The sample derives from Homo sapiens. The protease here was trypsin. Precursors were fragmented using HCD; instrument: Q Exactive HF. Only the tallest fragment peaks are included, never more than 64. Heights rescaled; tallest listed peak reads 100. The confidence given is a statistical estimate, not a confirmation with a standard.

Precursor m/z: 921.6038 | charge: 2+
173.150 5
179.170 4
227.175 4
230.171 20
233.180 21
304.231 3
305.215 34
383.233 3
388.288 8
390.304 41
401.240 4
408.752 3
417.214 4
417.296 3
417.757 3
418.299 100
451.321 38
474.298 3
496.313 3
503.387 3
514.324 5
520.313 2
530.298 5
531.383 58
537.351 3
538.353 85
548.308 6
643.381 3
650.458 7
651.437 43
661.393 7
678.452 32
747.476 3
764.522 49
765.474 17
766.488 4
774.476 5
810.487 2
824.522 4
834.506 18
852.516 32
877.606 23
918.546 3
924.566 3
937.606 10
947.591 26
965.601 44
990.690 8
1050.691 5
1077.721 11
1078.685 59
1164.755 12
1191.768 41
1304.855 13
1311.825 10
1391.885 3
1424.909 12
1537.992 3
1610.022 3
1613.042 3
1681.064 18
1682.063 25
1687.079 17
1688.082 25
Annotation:
- 451.321: y1+
- 538.353: y2+
- 651.437: y3+
- 764.522: y4+
- 877.606: y5+
- 990.690: y6+
- 1077.721: y7+
- 1164.755: y8+
- 1311.825: y9+
- 1424.909: y10+
- 418.299: b1+
- 531.383: b2+
- 678.452: b3+
- 852.516: b5+
- 965.601: b6+
- 1078.685: b7+
- 1191.768: b8+
- 1304.855: b9+
- 1391.885: b10+
- 747.476: b4-H2O+
- 834.506: b5-H2O+
- 947.591: b6-H2O+
- 390.304: a1+
- 503.387: a2+
- 650.458: a3+
- 824.522: a5+
- 937.606: a6+
- 1050.691: a7+
- 227.175: int(LI)
- 401.240: int(SSLI)
- 305.215: whole tag
Matches:
#1 (+304.21)-ILFSSLILISK(+304.21) (almost certain, 99%)
Theoretical neutral mass: 1841.1887 Da | Protein match: Exportin-2 (CSE1L, P55060) | Location: 207-217 | Protein's organism: Homo sapiens | Neutral mass: 1841.193 Da | Residues whose order the peaks leave open: none